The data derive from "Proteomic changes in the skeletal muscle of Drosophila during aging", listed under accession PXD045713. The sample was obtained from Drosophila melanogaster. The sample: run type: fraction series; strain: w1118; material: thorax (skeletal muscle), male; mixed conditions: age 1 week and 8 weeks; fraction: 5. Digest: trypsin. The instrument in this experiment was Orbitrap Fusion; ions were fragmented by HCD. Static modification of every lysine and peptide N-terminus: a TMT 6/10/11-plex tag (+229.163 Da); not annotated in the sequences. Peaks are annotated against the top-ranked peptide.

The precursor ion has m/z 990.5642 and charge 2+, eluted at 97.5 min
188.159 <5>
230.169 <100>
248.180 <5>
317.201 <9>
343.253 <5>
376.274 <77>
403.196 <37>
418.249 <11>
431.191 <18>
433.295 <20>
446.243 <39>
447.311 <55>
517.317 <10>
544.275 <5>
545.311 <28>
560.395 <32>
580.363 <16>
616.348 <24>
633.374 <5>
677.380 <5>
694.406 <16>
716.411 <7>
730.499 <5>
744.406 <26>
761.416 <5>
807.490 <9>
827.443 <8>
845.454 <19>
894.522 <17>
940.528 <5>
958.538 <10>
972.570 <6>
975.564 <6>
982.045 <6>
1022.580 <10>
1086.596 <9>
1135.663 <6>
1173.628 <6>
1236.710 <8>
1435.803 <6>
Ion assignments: intact tag (230.17), b1 (317.20), y1 (376.27), a2 (418.25), y2 (433.30), b2 (446.24), a3 (517.32), b3 (545.31), y3 (580.36), b4 (616.35), y4-17 (677.38), y4 (694.41), a5 (716.41), b5 (744.41), y5 (807.49), b6-18 (827.44), b6 (845.45), y6 (894.52), b7-18 (940.53), b7 (958.54), precursor-17(2+) (982.05), y7 (1022.58), b8 (1086.60), y8 (1135.66), b9 (1173.63), y9 (1236.71), y11 (1435.80)
Matches:
1) SEVAQTLQSLNFGK, high
Modifications: only the fixed ones; Error: +2.3 ppm; Bond coverage: 13 of 13; Protein match: Lipid droplet defective, isoform E (ldd, X2JG15); Location: 962-975; Species: Drosophila melanogaster